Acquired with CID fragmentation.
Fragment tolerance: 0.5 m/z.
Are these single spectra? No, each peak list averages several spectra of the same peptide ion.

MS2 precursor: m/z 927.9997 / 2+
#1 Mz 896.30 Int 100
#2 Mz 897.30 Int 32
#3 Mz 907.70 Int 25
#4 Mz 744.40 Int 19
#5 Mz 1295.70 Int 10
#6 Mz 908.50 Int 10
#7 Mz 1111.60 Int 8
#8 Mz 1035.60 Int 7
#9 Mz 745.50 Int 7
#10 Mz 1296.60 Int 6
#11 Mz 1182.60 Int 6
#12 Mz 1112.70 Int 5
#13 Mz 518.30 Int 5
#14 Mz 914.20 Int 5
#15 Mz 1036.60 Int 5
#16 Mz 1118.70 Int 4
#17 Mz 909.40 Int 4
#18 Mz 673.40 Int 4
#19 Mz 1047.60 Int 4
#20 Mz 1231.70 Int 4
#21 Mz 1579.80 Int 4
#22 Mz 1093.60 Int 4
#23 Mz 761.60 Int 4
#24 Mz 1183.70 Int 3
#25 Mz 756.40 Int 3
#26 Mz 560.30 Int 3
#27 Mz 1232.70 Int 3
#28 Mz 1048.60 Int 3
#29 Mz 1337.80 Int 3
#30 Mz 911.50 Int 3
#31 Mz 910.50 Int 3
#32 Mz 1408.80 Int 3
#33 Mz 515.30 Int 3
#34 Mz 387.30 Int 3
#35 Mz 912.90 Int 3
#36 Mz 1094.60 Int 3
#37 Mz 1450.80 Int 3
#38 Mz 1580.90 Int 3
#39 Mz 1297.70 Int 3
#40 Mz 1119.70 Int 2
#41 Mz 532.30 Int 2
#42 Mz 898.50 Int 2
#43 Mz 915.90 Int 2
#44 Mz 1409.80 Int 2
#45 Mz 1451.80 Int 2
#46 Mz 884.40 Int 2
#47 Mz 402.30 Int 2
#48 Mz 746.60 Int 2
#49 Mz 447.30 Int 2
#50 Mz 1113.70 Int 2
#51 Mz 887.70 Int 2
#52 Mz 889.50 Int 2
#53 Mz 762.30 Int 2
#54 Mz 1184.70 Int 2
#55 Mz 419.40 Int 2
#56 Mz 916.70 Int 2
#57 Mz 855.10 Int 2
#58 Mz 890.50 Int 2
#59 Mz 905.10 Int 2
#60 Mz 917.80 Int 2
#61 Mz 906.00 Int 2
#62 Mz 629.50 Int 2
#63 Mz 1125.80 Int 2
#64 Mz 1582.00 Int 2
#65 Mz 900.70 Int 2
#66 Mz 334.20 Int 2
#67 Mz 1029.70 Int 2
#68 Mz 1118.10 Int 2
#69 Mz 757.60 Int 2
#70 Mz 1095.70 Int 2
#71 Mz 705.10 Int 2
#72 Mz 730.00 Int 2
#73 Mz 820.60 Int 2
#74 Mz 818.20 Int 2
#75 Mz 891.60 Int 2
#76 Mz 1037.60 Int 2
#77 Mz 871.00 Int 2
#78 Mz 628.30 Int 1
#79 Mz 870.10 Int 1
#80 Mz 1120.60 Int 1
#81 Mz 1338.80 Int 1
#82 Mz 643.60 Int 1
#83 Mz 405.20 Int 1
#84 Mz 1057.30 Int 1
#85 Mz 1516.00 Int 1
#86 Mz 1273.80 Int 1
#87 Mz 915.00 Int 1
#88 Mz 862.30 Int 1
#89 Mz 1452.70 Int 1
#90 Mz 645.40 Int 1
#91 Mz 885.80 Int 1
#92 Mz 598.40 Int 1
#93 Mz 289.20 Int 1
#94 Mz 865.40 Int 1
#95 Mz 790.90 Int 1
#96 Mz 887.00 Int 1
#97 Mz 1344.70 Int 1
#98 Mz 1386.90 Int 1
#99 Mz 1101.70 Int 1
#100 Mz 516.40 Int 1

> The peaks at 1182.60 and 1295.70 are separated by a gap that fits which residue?
Gap: 113.10 | Match: leucine or isoleucine (L/I) | Residue mass: 113.08

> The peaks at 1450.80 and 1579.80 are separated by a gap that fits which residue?
Gap of 129.00 observed, consistent with residue mass 129.04 for glutamate (E).

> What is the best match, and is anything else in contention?
YGLLILM(ox)KYPEIEEK
Conf.: 0.99

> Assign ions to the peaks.
387.30  y(3)-H2O
447.30  b(4)
518.30  y(4)
532.30  a(5)
560.30  b(5)
673.40  b(6)
744.40  y(6)
745.50  y(6) iso1
761.60  y(12)++
907.70  y(7)
1035.60  y(8)
1036.60  y(8) iso1
1093.60  b(9)-H2O
1111.60  b(9)
1112.70  b(9) iso1
1182.60  y(9)
1183.70  y(9) iso1
1295.70  y(10)
1296.60  y(10) iso1
1337.80  b(11)
1338.80  b(11) iso1
1408.80  y(11)
1409.80  y(11) iso1
1450.80  b(12)
1451.80  b(12) iso1
1579.80  b(13)
1580.90  b(13) iso1

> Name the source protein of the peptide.
Cytochrome P450 2E1 (Cyp2e1, P05182), residues 310 to 324.

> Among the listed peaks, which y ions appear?
y4, y6, y7, y8, y9, y10, y11 and y12.

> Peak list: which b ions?
b4, b5, b6, b9, b11, b12 and b13.

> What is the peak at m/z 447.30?
The identity of the m/z 447.30 peak is b(4): the first 4 residues (YGLL), charge 1+.